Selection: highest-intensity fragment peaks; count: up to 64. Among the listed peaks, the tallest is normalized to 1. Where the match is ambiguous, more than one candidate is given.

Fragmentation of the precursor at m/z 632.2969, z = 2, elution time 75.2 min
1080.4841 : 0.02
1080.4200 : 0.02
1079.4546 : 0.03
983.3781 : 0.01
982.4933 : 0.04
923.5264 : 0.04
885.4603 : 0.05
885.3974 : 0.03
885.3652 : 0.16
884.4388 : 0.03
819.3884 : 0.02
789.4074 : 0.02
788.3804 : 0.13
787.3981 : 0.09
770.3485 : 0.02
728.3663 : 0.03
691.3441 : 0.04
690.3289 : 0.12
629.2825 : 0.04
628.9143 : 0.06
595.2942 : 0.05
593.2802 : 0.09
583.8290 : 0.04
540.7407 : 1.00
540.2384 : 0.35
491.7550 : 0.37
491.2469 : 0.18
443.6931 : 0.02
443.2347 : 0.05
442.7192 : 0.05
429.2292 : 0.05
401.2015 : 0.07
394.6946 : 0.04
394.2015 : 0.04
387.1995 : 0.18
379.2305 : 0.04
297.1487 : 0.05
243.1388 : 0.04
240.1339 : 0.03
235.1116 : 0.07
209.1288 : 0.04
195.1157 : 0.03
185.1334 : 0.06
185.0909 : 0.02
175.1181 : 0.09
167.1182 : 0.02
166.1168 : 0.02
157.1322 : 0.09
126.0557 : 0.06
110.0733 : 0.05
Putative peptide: ALPPPPHS[Phospho]PDR
Assignment confidence: firm
Next best: none found
Theoretical neutral mass: 1262.5809 Da | Intensity explained: 38% | Bonds covered: 4 of 10 | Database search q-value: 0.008 | Measured neutral mass: 1262.579 Da | Residues whose order the peaks leave open: A1-L2, P5-S8, P9-D10
What each peak is: 540.24: y9 2+, 387.20: y3, 491.25: y9-H3PO4 2+, 885.37: y7, 690.33: y6-H3PO4, 175.12: y1, 593.28: y5-H3PO4, 787.40: y7-H3PO4, 157.13: a2, 110.07: immonium H, 297.15: y5-H3PO4 2+, 442.72: y8-H3PO4 2+, 394.20: y7-H3PO4 2+, 379.23: b4, 884.44: y8-H3PO4, 1079.45: y9, 167.12: b2-H2O

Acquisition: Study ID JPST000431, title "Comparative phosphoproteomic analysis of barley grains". Sample details: organism: Hordeum vulgare; material: seed embryo; extract: phosphopeptide enrichment (HAMMOC). The protease here was trypsin. Measured on TripleTOF 5600.